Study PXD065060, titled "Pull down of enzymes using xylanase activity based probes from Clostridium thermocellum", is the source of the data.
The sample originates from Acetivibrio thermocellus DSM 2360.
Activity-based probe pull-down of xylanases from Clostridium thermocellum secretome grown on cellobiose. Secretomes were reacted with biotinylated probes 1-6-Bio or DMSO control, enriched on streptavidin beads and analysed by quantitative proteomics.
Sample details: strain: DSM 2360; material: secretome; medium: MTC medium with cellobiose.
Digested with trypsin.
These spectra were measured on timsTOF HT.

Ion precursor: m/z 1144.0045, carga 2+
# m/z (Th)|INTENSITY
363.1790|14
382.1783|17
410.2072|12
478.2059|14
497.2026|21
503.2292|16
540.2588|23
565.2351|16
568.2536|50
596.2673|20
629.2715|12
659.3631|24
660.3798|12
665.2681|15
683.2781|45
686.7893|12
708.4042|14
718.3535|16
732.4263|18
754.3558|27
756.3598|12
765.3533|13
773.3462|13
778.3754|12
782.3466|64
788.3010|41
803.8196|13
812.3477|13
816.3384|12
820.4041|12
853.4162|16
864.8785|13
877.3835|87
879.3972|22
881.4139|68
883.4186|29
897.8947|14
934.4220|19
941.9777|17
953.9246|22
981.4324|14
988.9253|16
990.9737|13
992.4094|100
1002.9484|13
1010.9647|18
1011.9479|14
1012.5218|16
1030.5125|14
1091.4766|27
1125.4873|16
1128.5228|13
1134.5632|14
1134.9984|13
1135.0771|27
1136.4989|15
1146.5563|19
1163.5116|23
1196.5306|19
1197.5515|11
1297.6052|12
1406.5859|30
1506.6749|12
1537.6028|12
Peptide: FYAWDVVN[Deamidated]EAVDPNTSDGMR
Est. probability: 90%
Error: +2.0 ppm
Matched intensity: 49%
From protein: Beta-xylanase (Cthe_1838, A3DGI0)
Taxon: Acetivibrio thermocellus
Labelled peaks: {"y3": 363.18, "b3": 382.18, "y4": 478.21, "a4": 540.26, "y5": 565.24, "b4": 568.25, "b5-18": 665.27, "b5": 683.28, "a6": 754.36, "b6": 782.35, "a7": 853.42, "y8": 877.38, "b7": 881.41, "y18^2+": 988.93, "y9": 992.41, "y10": 1091.48, "b9": 1125.49, "p-18^2+": 1135.00, "b10": 1196.53, "y13": 1406.59}